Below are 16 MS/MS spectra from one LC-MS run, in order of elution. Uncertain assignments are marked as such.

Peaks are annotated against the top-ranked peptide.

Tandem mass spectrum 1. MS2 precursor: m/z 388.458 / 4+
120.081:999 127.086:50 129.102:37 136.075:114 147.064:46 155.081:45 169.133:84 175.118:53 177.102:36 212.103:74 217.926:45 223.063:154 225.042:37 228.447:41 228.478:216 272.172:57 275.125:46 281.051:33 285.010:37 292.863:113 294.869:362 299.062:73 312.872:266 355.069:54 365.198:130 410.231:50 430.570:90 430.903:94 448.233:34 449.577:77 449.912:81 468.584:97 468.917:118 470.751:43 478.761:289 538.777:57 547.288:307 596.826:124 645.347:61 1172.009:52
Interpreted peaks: 120.08 [F immonium] | 127.09 [GP-CO internal] | 155.08 [GP internal] | 175.12 [y1] | 177.10 [a2] | 212.10 [GGP internal] | 275.13 [HH internal] | 365.20 [y8^3] | 410.23 [y6^2] | 430.57 [y10^3] | 430.90 [y10^3 13C] | 449.58 [y11^3] | 449.91 [y11^3 13C] | 468.58 [y12^3] | 468.92 [y12^3 13C] | 478.76 [y7^2] | 538.78 [y8-NH3^2] | 547.29 [y8^2] | 596.83 [y9^2] | 645.35 [y10^2]
Candidate: FGGPVHHQAQR(+14.02)FR (moderate, 80%)

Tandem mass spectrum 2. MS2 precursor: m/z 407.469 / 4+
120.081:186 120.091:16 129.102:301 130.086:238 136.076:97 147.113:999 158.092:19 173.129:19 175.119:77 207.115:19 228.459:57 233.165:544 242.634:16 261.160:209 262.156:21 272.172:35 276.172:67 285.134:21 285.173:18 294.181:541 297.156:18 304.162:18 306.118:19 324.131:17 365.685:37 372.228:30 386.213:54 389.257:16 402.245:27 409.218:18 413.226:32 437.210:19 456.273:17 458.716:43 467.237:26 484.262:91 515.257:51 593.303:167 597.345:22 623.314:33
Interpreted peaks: 120.08 [F immonium] | 158.09 [y1-NH3] | 175.12 [y1] | 207.12 [b3^2] | 242.63 [b4^2] | 297.16 [y5^2] | 304.16 [y11^4] | 365.69 [y6^2] | 409.22 [y3] | 413.23 [b3] | 458.72 [y8^2] | 467.24 [b4-NH3] | 484.26 [b4] | 515.26 [y9^2] | 593.30 [y5] | 597.35 [b5]
Candidate: QRQAILGEHPSSFR isolated at M+1 (very strong, 99%)

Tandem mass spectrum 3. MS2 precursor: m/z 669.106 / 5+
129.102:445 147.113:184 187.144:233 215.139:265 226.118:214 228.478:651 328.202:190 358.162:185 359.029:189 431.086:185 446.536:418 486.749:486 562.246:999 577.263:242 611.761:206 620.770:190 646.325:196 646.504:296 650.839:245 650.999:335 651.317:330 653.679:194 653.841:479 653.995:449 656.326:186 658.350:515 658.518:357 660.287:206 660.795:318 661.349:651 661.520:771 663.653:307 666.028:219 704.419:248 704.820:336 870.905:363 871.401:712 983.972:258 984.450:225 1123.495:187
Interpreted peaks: 215.14 [a2] | 358.16 [b3] | 446.54 [y13^3] | 577.26 [y11^2] | 611.76 [y12-H2O^2] | 620.77 [y12^2] | 660.29 [y13-H2O^2] | 660.80 [y13-NH3^2] | 704.82 [y14^2]
Candidate: LEDISKEPSDETDGSSAGLAPSNSGNSGHHSTR isolated at M+2 (weak, 60%)

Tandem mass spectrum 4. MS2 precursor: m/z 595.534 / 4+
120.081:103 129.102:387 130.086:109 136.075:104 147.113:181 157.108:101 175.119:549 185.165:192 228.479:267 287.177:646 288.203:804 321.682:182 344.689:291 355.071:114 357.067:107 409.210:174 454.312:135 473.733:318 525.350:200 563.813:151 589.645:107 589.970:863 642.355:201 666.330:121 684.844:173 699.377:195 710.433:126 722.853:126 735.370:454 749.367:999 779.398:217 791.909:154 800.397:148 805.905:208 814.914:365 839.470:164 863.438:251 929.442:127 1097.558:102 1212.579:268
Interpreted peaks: 129.10 [y1-H2O] | 130.09 [y1-NH3] | 136.08 [Y immonium] | 147.11 [y1] | 185.17 [a2] | 321.68 [y6^2] | 642.36 [y6] | 699.38 [y7]
Candidate: VLQHYQESDKGEELGPGNVQK and an aluminium ion in place of three protons (+23.958 Da), position not fixed by the fragments (weak, 40%)

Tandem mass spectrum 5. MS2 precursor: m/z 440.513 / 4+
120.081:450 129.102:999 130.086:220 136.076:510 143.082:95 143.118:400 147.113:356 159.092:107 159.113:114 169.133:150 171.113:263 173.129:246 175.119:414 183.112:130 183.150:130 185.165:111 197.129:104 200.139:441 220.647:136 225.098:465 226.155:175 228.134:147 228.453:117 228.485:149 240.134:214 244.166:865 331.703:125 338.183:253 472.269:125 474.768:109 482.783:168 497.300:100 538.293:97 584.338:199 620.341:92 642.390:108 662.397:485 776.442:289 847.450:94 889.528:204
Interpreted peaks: 129.10 [y1-H2O] | 130.09 [y1-NH3] | 147.11 [y1] | 220.65 [y4^2] | 225.10 [b2] | 226.16 [y2-H2O] | 244.17 [y2] | 338.18 [b3] | 482.78 [b9^2] | 584.34 [y6]
Candidate: SHIITGNKIPLSGPVPK isolated at M+1 (very strong, 99%)

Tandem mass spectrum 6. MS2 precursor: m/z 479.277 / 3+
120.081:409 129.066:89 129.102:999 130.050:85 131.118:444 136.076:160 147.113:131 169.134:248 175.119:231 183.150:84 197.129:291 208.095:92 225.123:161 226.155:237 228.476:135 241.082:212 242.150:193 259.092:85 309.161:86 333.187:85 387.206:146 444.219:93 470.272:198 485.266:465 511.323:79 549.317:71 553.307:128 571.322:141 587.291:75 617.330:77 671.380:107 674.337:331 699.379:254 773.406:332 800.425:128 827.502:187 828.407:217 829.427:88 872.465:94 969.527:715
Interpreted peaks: 120.08 [F immonium] | 169.13 [PV-CO internal] | 175.12 [y1] | 197.13 [PV internal] | 225.12 [b2-NH3] | 226.16 [PK internal] | 242.15 [b2] | 309.16 [y5^2] | 333.19 [y3] | 387.21 [y7^2] | 470.27 [b9-NH3^2] | 485.27 [y9^2] | 549.32 [y10^2] | 674.34 [y6] | 773.41 [y7] | 872.47 [y8] | 969.53 [y9]
Candidate: LQPKPVVGHFSAR (very strong, 99%)

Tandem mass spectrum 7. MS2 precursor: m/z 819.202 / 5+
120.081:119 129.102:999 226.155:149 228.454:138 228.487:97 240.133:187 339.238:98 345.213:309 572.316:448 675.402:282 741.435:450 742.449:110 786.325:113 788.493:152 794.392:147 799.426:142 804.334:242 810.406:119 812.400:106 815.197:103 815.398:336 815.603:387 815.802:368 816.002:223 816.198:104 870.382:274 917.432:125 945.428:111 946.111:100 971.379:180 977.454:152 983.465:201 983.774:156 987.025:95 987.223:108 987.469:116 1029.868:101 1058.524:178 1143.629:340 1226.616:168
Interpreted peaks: 120.08 [b2-H2O^2] | 129.10 [y1-H2O] | 226.16 [KP internal] | 240.13 [b2-NH3] | 339.24 [PKL internal] | 345.21 [y3] | 572.32 [y10^2] | 675.40 [y6] | 741.44 [y13^2] | 786.33 [b7-H2O] | 788.49 [y7] | 804.33 [b7] | 815.20 [precursor-H2O^5] | 815.40 [precursor-NH3^5] | 815.60 [precursor-NH3^5 13C] | 815.80 [precursor-NH3^5 13C2] | 816.00 [precursor-NH3^5 13C3] | 870.38 [b22^3] | 917.43 [b8] | 945.43 [b24^3] | 1058.52 [y27^3] | 1143.63 [y10] | 1226.62 [y21^2]
Candidate: KQEDDSTISTEFEKPSENYHQDPKLPEEITTKPTK isolated at M+2 (strong, 90%)

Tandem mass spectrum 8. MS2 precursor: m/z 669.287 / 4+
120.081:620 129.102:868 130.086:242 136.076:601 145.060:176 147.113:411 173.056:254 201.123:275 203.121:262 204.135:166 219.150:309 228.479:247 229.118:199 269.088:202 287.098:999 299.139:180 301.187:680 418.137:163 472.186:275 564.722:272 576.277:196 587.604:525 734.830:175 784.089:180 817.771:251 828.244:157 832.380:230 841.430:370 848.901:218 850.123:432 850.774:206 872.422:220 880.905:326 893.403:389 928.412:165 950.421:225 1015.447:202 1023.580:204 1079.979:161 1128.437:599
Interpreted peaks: 129.10 [y1-H2O] | 130.09 [y1-NH3] | 136.08 [Y immonium] | 145.06 [a2] | 147.11 [y1] | 173.06 [b2] | 201.12 [VE-CO internal] | 204.14 [y2] | 229.12 [VE internal] | 269.09 [b3-H2O] | 287.10 [b3] | 301.19 [y3] | 418.14 [b4] | 564.72 [y11^2] | 893.40 [y16^2] | 950.42 [y17^2] | 1128.44 [y11]
Candidate: DGNMVEENPYRQLPCNCHGS(-18.01)M(+15.99)PGK (very weak, 35%)

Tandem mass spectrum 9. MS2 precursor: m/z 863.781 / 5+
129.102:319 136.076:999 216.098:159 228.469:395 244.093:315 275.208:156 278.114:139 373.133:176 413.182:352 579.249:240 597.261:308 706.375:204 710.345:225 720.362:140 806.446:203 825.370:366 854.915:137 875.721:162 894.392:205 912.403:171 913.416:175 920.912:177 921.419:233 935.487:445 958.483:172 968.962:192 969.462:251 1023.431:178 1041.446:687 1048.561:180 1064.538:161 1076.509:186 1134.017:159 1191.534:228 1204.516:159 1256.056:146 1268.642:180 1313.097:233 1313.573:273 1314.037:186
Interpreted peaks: 129.10 [y1-H2O] | 136.08 [Y immonium] | 216.10 [SQ internal] | 244.09 [NE internal] | 275.21 [y2] | 278.11 [YN internal] | 373.13 [NEE internal] | 413.18 [b4] | 579.25 [b6-H2O] | 597.26 [b6] | 710.35 [b7] | 806.45 [y7] | 825.37 [b8] | 875.72 [y23^3] | 894.39 [b9-H2O] | 912.40 [b9] | 913.42 [y24^3] | 935.49 [y8] | 968.96 [y17^2] | 969.46 [y17^2 13C] | 1023.43 [b10-H2O] | 1041.45 [b10] | 1048.56 [y9] | 1076.51 [y19^2] | 1134.02 [y20^2] | 1191.53 [y21^2] | 1204.52 [b11] | 1256.06 [y22^2]
Candidate: HSTSPSLDSEYNEELNEDDSQSDEKDQDAIETDAMIKK isolated at M+1 (strong, 85%) / HSTSPSLDSEYNEELN(+0.98)EDDSQSDEKDQDAIETDAMIKK (very weak, 5%)
The 1 Da shift has two readings: isotope or deamidation.

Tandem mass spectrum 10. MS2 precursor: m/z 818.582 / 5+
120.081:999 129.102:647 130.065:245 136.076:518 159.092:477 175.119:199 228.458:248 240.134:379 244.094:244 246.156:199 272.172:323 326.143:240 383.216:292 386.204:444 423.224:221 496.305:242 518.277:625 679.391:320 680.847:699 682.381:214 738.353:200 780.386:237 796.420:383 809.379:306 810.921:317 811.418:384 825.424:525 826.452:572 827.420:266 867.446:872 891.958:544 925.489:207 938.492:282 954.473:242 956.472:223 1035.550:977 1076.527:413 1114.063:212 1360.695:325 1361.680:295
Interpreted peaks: 120.08 [F immonium] | 159.09 [W immonium] | 175.12 [y1] | 240.13 [b2-H2O] | 244.09 [EN internal] | 246.16 [y2] | 326.14 [PNN internal] | 383.22 [y3] | 386.20 [b3] | 423.22 [PPID internal] | 496.31 [y4] | 518.28 [y9^2] | 680.85 [y12^2] | 682.38 [y5] | 738.35 [y13^2] | 796.42 [y6] | 809.38 [b8-H2O] | 867.45 [y7] | 891.96 [y16^2] | 938.49 [y8] | 1035.55 [y9] | 1114.06 [y21^2] | 1360.70 [y12]
Candidate: EKQPSEGAFSENNAENESGGDKPPIDPNNPAANWLHAR isolated at M+1 (strong, 85%)

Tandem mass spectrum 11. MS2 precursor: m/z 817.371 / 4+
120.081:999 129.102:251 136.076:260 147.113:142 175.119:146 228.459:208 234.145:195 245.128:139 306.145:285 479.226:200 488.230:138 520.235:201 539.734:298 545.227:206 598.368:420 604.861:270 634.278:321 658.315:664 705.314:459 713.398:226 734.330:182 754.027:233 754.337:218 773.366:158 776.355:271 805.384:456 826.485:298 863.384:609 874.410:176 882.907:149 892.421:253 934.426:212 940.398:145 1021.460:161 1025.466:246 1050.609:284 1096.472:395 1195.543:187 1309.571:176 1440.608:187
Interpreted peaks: 120.08 [F immonium] | 129.10 [y1-H2O] | 147.11 [y1] | 234.15 [y2] | 245.13 [PF internal] | 488.23 [b9-H2O^2] | 520.24 [y5] | 539.73 [b10-H2O^2] | 545.23 [b5] | 634.28 [y6] | 658.32 [b6] | 705.31 [y7] | 734.33 [b14^2] | 776.36 [y8] | 805.38 [b7] | 863.38 [y9] | 874.41 [b8-H2O] | 892.42 [b8] | 934.43 [y10] | 1021.46 [y11] | 1096.47 [b10] | 1195.54 [b11] | 1309.57 [y14] | 1440.61 [y15]
Candidate: RGSDELFSTCVTNGPFIMSSNSASAANGNDSK isolated at M+2 (very strong, 99%)

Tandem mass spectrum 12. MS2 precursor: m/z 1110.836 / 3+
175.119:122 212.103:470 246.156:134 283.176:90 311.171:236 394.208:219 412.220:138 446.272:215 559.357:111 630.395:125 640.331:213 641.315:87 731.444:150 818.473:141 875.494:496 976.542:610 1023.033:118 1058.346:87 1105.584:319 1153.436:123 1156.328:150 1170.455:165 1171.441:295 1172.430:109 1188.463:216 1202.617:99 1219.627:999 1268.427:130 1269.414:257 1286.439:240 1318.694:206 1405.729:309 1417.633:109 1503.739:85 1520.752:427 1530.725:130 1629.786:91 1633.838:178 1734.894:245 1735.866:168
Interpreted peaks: 175.12 [y1] | 212.10 [PN internal] | 246.16 [y2] | 311.17 [PNV internal] | 412.22 [PNVT internal] | 446.27 [y4] | 559.36 [y5] | 630.40 [y6] | 640.33 [PNVTLD internal] | 731.44 [y7] | 818.47 [y8] | 875.49 [y9] | 976.54 [y10] | 1023.03 [y20^2] | 1105.58 [y11] | 1156.33 [b10-NH3] | 1188.46 [b11-H3PO4] | 1219.63 [y12] | 1268.43 [b11-H2O] | 1269.41 [b11-NH3] | 1286.44 [b11] | 1318.69 [y13] | 1405.73 [y14] | 1503.74 [y15-NH3] | 1520.75 [y15] | 1633.84 [y16] | 1734.89 [y17]
Candidate: QSKS(+79.97)DSDDDDLPNVTLDSVNETGSTALSIAR (very weak, 30%) / QS(+79.97)KSDSDDDDLPNVTLDSVNETGSTALSIAR (very weak, 30%) / QSKSDS(+79.97)DDDDLPNVTLDSVNETGSTALSIAR (very weak, 30%)
The peaks do not settle the modification site.

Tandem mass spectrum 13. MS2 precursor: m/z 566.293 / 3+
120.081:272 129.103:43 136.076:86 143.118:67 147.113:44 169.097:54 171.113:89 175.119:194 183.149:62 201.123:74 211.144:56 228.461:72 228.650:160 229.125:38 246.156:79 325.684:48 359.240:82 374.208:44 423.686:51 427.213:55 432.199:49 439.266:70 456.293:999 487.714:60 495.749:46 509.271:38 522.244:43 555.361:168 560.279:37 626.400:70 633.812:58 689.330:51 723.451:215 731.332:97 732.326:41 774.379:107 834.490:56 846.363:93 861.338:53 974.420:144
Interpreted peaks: 120.08 [F immonium] | 143.12 [a2] | 169.10 [PA internal] | 171.11 [b2] | 175.12 [y1] | 183.15 [PL-CO internal] | 211.14 [PL internal] | 228.65 [y4^2] | 246.16 [y2] | 359.24 [y3] | 439.27 [y4-NH3] | 456.29 [y4] | 495.75 [y9^2] | 555.36 [y5] | 626.40 [y6] | 633.81 [y11-H2O^2] | 723.45 [y7] | 834.49 [y8-NH3] | 846.36 [b7] | 974.42 [b8]
Candidate: LGLEFFDQPAVPLAR and an aluminium ion in place of three protons (+23.958 Da), position not fixed by the fragments (strong, 90%)

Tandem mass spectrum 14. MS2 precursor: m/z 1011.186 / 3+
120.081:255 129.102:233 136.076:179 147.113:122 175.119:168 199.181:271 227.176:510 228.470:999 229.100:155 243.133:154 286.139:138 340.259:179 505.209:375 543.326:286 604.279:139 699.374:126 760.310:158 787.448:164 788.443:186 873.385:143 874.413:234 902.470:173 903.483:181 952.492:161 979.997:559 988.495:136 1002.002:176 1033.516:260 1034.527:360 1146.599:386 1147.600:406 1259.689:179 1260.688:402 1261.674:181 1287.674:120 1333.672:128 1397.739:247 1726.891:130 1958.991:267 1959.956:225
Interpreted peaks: 120.08 [F immonium] | 129.10 [y1-H2O] | 147.11 [y1] | 199.18 [a2] | 227.18 [b2] | 286.14 [VEG internal] | 340.26 [b3] | 505.21 [EPMF internal] | 604.28 [PMFEV internal] | 788.44 [y7] | 903.48 [y8] | 980.00 [y18^2] | 1333.67 [y12] | 1958.99 [y18]
Candidate: LLLEPMFEVPNSDIVCVEVDKEVVEGK isolated at M+1 (strong, 90%)

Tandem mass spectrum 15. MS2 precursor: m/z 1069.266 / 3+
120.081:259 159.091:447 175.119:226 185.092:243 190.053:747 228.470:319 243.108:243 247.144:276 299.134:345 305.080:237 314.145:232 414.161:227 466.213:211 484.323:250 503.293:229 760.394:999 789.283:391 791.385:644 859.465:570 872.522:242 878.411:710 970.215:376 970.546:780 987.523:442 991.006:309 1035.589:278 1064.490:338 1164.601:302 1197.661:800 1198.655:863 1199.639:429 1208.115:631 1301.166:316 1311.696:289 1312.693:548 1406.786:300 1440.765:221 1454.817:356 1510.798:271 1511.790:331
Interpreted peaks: 175.12 [y1] | 970.22 [y28^3] | 970.55 [y28^3 13C] | 1454.82 [y28^2]
Candidate: APQPPDLGLLAYEPLGPALLLAPAPTPAERR isolated at M+1 (very weak, 30%)

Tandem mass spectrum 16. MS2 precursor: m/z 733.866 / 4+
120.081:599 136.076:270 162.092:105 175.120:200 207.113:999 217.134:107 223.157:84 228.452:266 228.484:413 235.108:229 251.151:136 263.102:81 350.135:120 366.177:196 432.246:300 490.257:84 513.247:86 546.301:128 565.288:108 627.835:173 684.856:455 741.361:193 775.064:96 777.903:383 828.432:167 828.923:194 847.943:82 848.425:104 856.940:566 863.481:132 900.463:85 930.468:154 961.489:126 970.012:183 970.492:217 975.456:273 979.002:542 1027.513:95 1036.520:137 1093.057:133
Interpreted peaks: 120.08 [F immonium] | 136.08 [Y immonium] | 175.12 [y1] | 207.11 [a2] | 223.16 [IH-CO internal] | 235.11 [b2] | 251.15 [IH internal] | 263.10 [FD internal] | 350.14 [b3] | 366.18 [HLD internal] | 432.25 [y7^2] | 513.25 [DFIH internal] | 546.30 [y9^2] | 627.84 [y10^2] | 684.86 [y11^2] | 777.90 [y13^2] | 828.43 [y14^2] | 847.94 [y15-H2O^2] | 848.43 [y15-NH3^2] | 856.94 [y15^2] | 863.48 [y7] | 930.47 [y16^2] | 961.49 [y8-NH3] | 970.49 [y17-NH3^2] | 975.46 [b8] | 979.00 [y17^2] | 1027.51 [y18-H2O^2] | 1036.52 [y18^2] | 1093.06 [y19^2]
Candidate: SFDFIHLDPFGTSVNYLDSAFRNIR isolated at M+1 (very strong, 99%)

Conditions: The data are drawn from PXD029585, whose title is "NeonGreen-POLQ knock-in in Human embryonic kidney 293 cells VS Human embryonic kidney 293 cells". The biological source of the sample is Homo sapiens. Pull-down of endogenously NeonGreen-tagged DNA polymerase theta (Polθ) from nuclear extracts of HEK-293T knock-in cells to identify its binding partners, compared with the same beads incubated in extracts of untagged parental HEK cells. The study addresses how Polθ repairs DNA double-strand breaks in mitosis and interacts with homologous recombination proteins; three independent experiments were analysed. The sample: strain: HEK-293T; material: nuclear extract; extract: mNeonGreen-Trap immunoprecipitation. Digest: trypsin. The mass spectrometer used was Orbitrap Exploris 480, with HCD as the fragmentation method.